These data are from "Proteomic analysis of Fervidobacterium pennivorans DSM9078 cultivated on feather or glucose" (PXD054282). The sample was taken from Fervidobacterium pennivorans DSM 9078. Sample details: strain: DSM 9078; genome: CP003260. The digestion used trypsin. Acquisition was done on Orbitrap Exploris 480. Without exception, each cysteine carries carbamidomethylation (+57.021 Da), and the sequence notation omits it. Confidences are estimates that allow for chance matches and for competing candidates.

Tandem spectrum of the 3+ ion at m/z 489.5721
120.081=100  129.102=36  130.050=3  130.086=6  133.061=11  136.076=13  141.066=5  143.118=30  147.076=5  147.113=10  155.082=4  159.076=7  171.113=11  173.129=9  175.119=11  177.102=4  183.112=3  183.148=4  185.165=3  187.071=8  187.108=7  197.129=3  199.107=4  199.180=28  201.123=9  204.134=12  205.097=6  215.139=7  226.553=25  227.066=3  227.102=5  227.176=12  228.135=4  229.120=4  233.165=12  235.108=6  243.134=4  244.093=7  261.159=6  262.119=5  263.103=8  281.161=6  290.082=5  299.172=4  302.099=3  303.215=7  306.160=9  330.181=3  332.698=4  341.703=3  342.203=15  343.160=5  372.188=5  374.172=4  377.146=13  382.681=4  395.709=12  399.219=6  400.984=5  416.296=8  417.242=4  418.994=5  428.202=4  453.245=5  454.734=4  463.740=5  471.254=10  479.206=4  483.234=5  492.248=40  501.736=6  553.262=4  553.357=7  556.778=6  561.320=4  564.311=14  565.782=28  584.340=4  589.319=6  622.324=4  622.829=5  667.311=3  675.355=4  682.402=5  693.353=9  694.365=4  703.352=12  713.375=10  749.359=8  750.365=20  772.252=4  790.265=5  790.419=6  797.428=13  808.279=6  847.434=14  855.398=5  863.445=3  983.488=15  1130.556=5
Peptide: DFRGLNPNSFDGK (confident, 99%)
Mods: none; Chemical formula: C64H95N19O21; Precursor error: -0.4 ppm; Matched intensity: 24%; Bonds covered: 6 of 12; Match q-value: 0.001; Measured neutral mass: 1465.694 Da; Order not shown by the fragments: D1-F2, R3-N6, S9-D11
Assignments: 120.08 = immonium F; 129.10 = y1-H2O; 130.09 = y1-NH3; 147.11 = y1; 187.11 = y2-NH3; 204.13 = y2; 235.11 = a2; 263.10 = b2; 374.17 = y7-NH3++; 382.68 = y7++; 553.26 = y5; 667.31 = y6; 675.36 = a6; 703.35 = b6